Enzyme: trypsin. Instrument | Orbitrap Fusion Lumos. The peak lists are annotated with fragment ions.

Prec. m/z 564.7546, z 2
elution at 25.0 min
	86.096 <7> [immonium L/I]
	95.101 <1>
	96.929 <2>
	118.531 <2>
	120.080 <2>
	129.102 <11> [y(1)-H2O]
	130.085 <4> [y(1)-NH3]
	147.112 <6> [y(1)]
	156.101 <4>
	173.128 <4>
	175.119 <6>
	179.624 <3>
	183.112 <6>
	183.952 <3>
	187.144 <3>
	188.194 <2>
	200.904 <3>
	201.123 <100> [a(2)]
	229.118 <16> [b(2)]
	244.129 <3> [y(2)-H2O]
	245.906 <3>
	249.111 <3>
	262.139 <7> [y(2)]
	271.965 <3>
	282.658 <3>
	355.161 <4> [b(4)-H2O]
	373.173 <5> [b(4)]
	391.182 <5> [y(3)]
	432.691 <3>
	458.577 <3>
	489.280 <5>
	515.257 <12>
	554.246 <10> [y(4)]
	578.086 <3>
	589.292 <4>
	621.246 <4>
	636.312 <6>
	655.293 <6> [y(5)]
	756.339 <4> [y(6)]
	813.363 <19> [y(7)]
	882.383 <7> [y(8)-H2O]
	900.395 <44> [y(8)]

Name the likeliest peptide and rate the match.
DLSGTTYEDK
Estimated probability: 99%
Other possibilities: none close